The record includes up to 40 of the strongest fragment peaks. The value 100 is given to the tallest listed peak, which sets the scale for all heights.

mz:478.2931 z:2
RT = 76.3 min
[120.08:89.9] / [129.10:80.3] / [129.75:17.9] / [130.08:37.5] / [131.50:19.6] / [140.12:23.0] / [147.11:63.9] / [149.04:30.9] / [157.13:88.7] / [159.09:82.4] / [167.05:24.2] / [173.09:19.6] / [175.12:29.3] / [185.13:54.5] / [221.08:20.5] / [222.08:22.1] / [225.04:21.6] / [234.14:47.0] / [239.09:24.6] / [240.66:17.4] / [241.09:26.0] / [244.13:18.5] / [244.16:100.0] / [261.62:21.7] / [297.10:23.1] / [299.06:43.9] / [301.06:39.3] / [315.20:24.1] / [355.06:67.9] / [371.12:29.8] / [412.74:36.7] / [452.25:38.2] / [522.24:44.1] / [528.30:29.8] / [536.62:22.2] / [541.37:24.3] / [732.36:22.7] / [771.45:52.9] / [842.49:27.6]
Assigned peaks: {"y(1)": 147.11, "y(2)": 244.16, "y(3)": 315.20, "y(5)": 541.37, "y(7)": 771.45, "y(8)": 842.49, "b(2)": 185.13, "b(5)": 528.30, "y(1)-H2O": 129.10, "y(1)-NH3": 130.08, "y(8)-H2O^2": 412.74, "a(2)": 157.13}
First choice: LATELLAPK
Estimated probability: 99%
Calculated monoisotopic mass: 954.5750 Da | Error: -3.5 ppm | Order taken from the database: T3-E4

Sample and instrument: The sample: organism: Nicotiana benthamiana. The peptides come from proteins digested with trypsin. Acquisition: HCD on Orbitrap Exploris 480.